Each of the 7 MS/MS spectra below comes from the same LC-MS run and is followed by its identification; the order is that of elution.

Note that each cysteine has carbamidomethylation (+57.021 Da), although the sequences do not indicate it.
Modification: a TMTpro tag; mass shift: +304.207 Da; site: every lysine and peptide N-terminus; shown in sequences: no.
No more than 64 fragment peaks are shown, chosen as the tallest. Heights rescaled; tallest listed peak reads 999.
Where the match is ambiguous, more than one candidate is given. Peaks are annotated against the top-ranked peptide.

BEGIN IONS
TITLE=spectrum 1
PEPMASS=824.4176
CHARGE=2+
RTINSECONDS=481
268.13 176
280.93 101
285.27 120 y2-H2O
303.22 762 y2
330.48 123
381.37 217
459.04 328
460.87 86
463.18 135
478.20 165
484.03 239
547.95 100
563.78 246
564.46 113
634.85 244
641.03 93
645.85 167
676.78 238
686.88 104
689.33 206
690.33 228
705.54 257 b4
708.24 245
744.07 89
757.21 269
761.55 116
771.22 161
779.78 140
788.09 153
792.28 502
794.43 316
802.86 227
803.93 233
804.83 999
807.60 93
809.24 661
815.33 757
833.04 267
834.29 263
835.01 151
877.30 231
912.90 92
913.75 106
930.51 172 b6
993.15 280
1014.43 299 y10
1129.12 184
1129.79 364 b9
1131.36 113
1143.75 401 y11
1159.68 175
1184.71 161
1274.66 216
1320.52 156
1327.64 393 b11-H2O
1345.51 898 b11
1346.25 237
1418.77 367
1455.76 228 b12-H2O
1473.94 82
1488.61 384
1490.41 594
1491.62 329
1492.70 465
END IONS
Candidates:
* AEEAQPAAGTDQR (prob. 98%)
PTMs: only the fixed ones | Formula: C61[13C]7H111N19[15N]2O26 | Precursor mass error: +1.3 ppm | Share of listed intensity explained: 23% | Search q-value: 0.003 | Organism: Mus musculus

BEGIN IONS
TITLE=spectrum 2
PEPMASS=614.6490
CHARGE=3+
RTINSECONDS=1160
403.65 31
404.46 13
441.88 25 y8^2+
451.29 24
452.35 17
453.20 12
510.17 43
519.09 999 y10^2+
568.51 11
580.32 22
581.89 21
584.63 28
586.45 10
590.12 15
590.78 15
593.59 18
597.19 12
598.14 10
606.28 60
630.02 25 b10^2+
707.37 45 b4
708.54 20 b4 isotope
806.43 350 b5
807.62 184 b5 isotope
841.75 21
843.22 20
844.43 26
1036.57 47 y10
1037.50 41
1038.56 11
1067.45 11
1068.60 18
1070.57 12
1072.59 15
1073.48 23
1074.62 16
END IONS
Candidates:
* EESGVPGPNSPPTNR (prob. 90%)
PTMs: only the fixed ones | Formula: C71[13C]7H125N21[15N]2O28 | Precursor mass error: +0.6 ppm | Share of listed intensity explained: 75% | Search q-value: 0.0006 | Organism: Mus musculus

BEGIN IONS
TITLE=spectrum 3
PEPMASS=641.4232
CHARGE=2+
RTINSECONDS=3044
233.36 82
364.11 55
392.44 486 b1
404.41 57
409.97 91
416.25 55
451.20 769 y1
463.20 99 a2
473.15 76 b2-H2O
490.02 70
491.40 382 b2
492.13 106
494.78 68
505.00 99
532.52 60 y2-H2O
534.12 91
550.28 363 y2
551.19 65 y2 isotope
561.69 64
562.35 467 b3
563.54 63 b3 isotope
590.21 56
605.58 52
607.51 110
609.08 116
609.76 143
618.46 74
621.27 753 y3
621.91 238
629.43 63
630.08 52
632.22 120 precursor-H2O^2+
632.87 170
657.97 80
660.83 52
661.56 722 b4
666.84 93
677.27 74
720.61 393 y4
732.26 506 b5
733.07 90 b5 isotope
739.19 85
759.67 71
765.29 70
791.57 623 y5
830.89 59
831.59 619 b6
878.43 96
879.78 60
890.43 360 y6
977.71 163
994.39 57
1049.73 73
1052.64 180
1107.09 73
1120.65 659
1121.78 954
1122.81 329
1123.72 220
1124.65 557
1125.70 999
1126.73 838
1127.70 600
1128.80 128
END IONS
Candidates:
* SVAVAVK (prob. 99%)
PTMs: only the fixed ones | Formula: C46[13C]14H106N10[15N]4O15 | Precursor mass error: +0.4 ppm | Share of listed intensity explained: 45% | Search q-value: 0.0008 | Organism: Mus musculus

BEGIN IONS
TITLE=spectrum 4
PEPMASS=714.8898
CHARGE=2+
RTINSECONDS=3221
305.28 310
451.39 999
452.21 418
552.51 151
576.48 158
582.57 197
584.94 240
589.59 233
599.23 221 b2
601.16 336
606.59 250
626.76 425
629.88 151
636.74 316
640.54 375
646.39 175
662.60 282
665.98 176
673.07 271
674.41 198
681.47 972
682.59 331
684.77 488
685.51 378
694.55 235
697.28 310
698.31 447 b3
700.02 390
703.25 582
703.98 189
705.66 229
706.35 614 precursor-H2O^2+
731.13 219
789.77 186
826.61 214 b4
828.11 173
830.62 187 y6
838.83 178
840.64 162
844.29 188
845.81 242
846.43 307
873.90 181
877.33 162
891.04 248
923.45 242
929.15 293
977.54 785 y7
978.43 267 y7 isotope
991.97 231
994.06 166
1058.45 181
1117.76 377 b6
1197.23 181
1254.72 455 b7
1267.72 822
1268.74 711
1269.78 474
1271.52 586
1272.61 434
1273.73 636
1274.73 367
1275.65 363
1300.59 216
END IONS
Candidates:
* FFVQYQHR (prob. 90%)
PTMs: only the fixed ones | Formula: C62[13C]7H98N16[15N]2O15 | Precursor mass error: +1.1 ppm | Share of listed intensity explained: 17% | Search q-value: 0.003 | Organism: Mus musculus

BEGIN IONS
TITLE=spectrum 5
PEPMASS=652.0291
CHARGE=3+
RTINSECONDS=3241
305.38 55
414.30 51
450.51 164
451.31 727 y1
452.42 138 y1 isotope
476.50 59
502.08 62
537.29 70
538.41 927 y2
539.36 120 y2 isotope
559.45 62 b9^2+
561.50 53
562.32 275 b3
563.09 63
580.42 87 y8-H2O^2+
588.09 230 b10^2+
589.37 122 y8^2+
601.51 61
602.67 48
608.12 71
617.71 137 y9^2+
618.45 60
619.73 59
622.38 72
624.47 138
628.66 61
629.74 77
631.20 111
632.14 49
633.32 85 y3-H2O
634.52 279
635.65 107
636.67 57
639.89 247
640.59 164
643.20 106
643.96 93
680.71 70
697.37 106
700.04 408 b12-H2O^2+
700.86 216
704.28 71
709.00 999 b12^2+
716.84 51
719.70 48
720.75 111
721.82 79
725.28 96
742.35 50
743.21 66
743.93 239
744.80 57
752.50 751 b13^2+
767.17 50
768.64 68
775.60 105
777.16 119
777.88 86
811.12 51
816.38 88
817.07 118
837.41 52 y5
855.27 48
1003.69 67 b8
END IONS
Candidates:
* SGLSAGPENGELSK (prob. 99%)
PTMs: only the fixed ones | Formula: C71[13C]14H142N18[15N]4O29 | Precursor mass error: -0.5 ppm | Share of listed intensity explained: 54% | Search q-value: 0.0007 | Organism: Mus musculus

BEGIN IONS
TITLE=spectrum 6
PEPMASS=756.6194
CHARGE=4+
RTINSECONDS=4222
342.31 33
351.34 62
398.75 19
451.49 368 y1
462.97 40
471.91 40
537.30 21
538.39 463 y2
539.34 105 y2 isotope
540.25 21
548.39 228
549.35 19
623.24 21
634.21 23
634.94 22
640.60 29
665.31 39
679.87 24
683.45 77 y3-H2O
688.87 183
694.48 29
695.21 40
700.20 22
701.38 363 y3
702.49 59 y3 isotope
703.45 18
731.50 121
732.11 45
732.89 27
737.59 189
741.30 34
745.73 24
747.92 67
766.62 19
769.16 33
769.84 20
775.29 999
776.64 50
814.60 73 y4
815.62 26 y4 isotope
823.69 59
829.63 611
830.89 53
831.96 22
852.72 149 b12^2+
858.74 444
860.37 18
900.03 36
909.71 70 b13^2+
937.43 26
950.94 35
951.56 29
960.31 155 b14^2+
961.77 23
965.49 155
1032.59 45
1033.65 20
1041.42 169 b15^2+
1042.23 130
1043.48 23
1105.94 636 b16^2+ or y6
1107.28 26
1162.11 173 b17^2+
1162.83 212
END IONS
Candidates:
* EQEMGDDLDQHTNTYQIYSK (prob. 90%)
PTMs: only the fixed ones | Formula: C117[13C]14H201N29[15N]4O46S | Precursor mass error: +0.3 ppm | Share of listed intensity explained: 39% | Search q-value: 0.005 | Organism: Mus musculus

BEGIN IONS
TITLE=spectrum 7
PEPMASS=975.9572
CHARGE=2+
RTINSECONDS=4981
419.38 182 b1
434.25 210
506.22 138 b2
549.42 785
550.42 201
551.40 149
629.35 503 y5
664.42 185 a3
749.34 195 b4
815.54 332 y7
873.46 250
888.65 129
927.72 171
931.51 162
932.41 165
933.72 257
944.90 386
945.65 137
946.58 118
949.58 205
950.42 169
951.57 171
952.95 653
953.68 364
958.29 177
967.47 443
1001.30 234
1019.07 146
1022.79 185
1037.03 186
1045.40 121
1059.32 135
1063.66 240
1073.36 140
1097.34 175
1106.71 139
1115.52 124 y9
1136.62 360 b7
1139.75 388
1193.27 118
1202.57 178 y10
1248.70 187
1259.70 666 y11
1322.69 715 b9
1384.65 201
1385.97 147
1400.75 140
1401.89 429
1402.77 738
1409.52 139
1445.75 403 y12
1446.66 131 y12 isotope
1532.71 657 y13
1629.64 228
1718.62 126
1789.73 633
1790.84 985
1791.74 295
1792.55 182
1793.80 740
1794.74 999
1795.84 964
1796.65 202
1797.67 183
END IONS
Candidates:
* NSWGSNWGESGYFR (prob. 99%)
PTMs: only the fixed ones | Formula: C82[13C]7H120N22[15N]2O26 | Precursor mass error: +0.9 ppm | Share of listed intensity explained: 24% | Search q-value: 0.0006 | Organism: Mus musculus

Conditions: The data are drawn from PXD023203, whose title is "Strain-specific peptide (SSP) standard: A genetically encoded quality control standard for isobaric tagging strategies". Sample organism: Mus musculus. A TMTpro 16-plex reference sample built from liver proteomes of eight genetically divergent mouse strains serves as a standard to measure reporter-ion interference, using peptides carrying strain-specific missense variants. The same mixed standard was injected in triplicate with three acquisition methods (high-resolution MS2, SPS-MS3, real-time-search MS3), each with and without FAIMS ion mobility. Sample details: material: liver; mixed channels: liver from 8 mouse strains (129S1/SvImJ, A/J, C57BL/6J, CAST/EiJ, NOD/ShiLtJ, NZO/HlLtJ, PWK/PhJ, WSB/EiJ). The proteins had been digested by trypsin. Fragment spectra were generated by CID and measured on Orbitrap Eclipse. Expect fragment mass errors of up to 0.5 m/z.